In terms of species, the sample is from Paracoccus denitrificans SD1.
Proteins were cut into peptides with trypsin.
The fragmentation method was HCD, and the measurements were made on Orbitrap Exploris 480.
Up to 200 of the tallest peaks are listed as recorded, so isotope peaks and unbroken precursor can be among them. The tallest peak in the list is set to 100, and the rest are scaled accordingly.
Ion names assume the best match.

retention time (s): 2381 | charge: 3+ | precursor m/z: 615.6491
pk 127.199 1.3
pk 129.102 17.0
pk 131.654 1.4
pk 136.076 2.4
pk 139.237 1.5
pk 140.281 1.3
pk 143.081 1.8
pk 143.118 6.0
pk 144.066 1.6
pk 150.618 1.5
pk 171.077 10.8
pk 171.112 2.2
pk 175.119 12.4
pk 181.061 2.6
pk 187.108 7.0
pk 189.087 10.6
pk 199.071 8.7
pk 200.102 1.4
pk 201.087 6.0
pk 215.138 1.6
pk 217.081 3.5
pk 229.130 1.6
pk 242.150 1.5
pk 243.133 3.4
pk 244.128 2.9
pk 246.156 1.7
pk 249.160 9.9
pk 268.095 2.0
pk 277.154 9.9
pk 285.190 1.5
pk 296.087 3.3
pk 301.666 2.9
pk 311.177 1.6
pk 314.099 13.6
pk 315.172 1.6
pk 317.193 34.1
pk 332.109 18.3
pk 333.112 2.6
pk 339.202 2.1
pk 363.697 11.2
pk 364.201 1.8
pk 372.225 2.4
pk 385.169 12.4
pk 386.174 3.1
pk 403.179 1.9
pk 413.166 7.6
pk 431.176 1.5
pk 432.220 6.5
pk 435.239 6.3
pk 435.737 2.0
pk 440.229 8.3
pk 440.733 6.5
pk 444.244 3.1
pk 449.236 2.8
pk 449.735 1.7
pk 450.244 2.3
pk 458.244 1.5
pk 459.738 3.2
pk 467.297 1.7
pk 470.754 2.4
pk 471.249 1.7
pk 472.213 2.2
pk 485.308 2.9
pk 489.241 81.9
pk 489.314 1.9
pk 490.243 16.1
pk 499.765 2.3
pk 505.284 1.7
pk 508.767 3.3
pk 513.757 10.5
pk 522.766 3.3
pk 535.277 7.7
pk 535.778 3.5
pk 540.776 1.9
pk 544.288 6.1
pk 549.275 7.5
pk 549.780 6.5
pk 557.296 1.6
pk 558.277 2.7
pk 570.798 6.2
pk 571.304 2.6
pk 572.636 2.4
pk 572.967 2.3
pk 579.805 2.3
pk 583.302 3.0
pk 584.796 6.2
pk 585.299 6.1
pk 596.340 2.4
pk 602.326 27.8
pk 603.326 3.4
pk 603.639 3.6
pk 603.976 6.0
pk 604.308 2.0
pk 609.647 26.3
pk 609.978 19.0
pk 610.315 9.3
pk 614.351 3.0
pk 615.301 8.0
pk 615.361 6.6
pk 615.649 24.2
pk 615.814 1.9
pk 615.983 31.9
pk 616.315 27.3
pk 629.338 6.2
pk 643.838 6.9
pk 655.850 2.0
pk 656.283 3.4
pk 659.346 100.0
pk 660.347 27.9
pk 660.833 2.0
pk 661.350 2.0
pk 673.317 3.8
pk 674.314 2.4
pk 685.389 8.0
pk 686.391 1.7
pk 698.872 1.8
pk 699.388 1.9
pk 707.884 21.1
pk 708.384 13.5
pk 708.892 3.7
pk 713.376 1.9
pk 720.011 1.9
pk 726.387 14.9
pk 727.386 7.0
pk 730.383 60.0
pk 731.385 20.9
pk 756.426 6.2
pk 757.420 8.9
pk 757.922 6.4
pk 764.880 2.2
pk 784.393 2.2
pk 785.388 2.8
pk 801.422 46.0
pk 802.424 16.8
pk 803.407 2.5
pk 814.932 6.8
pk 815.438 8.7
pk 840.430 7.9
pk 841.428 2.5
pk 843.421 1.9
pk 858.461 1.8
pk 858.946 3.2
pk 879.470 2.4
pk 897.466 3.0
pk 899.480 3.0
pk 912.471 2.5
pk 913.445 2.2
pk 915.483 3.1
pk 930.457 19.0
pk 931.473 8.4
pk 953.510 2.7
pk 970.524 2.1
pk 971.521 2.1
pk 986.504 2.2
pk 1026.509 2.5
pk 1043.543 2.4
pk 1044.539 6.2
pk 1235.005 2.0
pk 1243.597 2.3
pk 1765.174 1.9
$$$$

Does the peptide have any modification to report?
The answer is no.

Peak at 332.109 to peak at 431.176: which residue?
A residue mass of 99.068, that of valine (V), matches the observed gap of 99.067.

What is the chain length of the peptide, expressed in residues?
Its length is 18 residues.

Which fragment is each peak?
175.119 → y1+
246.156 → y2+
317.193 → y3+
432.220 → y4+
489.241 → y5+
602.326 → y6+
301.666 → y6++
659.346 → y7+
730.383 → y8+
801.422 → y9+
930.457 → y10+
1043.543 → y11+
643.838 → y13++
707.884 → y14++
757.420 → y15++
505.284 → y15+++
814.932 → y16++
572.636 → y17+++
217.081 → b2+
332.109 → b3+
431.176 → b4+
915.483 → b8+
458.244 → b8++
522.766 → b9++
558.277 → b10++
764.880 → b15++
229.130 → y2-NH3+
472.213 → y5-NH3+
913.445 → y10-NH3+
199.071 → b2-H2O+
314.099 → b3-H2O+
413.166 → b4-H2O+
656.283 → b6-H2O+
897.466 → b8-H2O+
449.236 → b8-H2O++
1026.509 → b9-H2O+
513.757 → b9-H2O++
549.275 → b10-H2O++
584.796 → b11-H2O++
189.087 → a2+
403.179 → a4+
609.647 → parent-H2O+++
615.649 → parent+++
143.081 → int AA
143.118 → int GL-CO
171.112 → int GL
200.102 → int AAG
201.087 → int EA
215.138 → int LE-CO
242.150 → int AGL
243.133 → int LE
244.128 → int KD
372.225 → int KDK
485.308 → int KDKL
333.112 → b3+ isotope
449.735 → b8-H2O++ isotope
490.243 → y5+ isotope
549.780 → b10-H2O++ isotope
572.967 → y17+++ isotope
585.299 → b11-H2O++ isotope
603.326 → y6+ isotope
609.978 → parent-H2O+++ isotope
610.315 → parent-H2O+++ 2nd isotope
615.983 → parent+++ isotope
616.315 → parent+++ 2nd isotope
660.347 → y7+ isotope
661.350 → y7+ 2nd isotope
708.384 → y14++ isotope
708.892 → y14++ 2nd isotope
731.385 → y8+ isotope
757.922 → y15++ isotope
802.424 → y9+ isotope
815.438 → y16++ isotope

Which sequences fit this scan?
ESDVKDKLEAAGLGDAAR
Confidence: 0.99
Likely co-fragmented peptide: YILNPPGTQAR (2+, m/z 615.33): b2+ 277.154, y6+ 629.338, y7+ 726.387, y8+ 840.430, y9+ 953.510